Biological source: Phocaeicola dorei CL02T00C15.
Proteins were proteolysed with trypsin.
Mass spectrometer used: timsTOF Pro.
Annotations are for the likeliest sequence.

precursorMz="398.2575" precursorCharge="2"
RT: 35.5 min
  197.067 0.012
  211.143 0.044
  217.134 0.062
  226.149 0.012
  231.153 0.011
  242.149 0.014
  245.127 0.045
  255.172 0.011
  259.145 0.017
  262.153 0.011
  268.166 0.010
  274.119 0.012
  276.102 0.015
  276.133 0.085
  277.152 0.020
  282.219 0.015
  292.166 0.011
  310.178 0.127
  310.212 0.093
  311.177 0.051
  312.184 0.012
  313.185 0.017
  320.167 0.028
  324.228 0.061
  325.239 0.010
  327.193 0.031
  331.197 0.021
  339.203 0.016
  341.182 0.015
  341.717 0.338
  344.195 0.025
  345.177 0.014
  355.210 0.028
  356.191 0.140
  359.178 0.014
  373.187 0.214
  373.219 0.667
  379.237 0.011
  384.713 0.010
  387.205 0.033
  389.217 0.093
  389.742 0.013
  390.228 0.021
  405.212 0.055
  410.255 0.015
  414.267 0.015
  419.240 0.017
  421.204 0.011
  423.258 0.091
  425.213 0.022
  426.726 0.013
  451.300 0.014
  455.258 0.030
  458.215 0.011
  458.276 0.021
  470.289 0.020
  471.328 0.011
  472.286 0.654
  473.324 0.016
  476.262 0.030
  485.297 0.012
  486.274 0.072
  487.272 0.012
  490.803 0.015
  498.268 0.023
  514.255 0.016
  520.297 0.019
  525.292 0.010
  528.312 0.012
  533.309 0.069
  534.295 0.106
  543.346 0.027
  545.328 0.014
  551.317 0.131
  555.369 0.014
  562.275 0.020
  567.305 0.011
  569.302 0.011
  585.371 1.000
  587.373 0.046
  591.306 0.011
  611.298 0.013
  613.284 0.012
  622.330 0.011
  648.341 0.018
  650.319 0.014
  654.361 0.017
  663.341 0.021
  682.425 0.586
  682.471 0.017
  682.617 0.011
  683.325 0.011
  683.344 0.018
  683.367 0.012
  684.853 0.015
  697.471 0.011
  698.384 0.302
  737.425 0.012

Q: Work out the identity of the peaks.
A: 373.219 (y3); 472.286 (y4); 585.371 (y5); 682.425 (y6); 341.717 (y6 2+); 211.143 (b2); 324.228 (b3); 355.210 (y3-H2O); 356.191 (y3-NH3); 455.258 (y4-NH3); 389.742 (p-NH3 2+); 310.212 (internal PLV)

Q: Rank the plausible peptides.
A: LPLVPTR [95%]